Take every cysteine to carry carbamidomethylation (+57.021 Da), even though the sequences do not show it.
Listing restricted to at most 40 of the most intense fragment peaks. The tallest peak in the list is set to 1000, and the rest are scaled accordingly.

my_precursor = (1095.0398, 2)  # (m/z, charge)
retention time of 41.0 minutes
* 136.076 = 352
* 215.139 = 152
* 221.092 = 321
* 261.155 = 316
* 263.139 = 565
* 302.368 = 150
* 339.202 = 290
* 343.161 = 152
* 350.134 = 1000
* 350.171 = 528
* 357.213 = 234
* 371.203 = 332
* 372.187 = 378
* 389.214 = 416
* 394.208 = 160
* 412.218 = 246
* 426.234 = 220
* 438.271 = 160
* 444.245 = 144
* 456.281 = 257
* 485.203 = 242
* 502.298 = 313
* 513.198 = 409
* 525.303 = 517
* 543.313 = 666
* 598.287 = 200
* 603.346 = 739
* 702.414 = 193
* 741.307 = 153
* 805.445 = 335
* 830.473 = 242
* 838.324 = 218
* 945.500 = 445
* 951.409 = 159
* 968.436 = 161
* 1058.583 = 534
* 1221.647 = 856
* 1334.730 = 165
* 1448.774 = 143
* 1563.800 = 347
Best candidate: YGEYIDNLYLDQVTIQNK
Certainty: near certain, 99%
Other contenders: nothing close
Modifications: none | Elemental formula: C99H149N23O33 | Calculated monoisotopic mass: 2188.0688 Da | Protein: Chemotaxis methyl-accepting receptor HlyB-like 4HB MCP domain-containing protein (C3928_10780, A0A133WX94) | Protein positions: 122-139 | Protein's organism: Legionella pneumophila | Residues the ladder does not order: Y1-G2, N17-K18
Annotated peaks: 261.155 [y2], 389.214 [y3], 502.298 [y4], 603.346 [y5], 702.414 [y6], 830.473 [y7], 945.500 [y8], 1058.583 [y9], 1221.647 [y10], 1334.730 [y11], 1448.774 [y12], 1563.800 [y13], 221.092 [b2], 350.134 [b3], 513.198 [b4], 741.307 [b6], 968.436 [b8], 371.203 [y3-H2O], 372.187 [y3-NH3], 838.324 [b7-NH3], 951.409 [b8-NH3], 485.203 [a4], 215.139 [int(TI)], 343.161 [int(IDN)], 136.076 [imm. Y]

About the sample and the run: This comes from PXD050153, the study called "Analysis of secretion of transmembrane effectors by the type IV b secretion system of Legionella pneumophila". Organism: Legionella pneumophila. Proteins were cut into peptides with trypsin. Instrument used: Q Exactive. Fragmentation used: HCD.